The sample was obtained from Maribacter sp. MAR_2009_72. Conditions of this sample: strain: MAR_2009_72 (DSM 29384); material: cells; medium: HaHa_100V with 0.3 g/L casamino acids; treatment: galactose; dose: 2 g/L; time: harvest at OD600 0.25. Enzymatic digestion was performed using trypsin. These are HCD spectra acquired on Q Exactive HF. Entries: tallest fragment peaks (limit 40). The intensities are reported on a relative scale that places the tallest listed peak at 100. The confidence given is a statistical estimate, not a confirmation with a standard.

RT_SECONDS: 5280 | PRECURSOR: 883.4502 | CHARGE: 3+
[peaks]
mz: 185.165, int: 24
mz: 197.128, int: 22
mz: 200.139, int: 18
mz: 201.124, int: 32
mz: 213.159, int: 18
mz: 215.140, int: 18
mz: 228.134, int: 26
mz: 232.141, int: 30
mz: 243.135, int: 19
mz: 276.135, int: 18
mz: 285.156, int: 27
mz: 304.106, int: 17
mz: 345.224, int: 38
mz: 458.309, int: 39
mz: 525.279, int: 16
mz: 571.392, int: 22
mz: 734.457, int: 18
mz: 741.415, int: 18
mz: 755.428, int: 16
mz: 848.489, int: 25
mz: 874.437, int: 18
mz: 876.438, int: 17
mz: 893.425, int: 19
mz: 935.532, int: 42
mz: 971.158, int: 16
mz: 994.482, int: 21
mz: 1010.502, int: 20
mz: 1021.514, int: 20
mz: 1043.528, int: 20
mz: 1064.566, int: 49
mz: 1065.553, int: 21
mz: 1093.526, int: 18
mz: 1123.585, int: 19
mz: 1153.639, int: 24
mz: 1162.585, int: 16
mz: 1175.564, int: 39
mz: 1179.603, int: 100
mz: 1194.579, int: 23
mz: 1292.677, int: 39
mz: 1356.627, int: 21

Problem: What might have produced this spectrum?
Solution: LWAQHWAQATYIDESNYLIIGR
Confidence: 99%

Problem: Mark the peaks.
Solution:
- 1179.60: y10
- 1064.57: y9
- 935.53: y8
- 1175.56: b10-H2O
- 458.31: y4
- 1292.68: y11
- 345.22: y3
- 232.14: y2
- 848.49: y7
- 571.39: y5
- 1356.63: b11
- 1021.51: b8
- 893.43: b7
- 734.46: y6
- 1162.59: y10-NH3

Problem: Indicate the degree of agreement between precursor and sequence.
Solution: The calculated value is m/z 883.4467, and the resulting error is +3.9 ppm.

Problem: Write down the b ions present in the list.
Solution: b7, b8 and b11.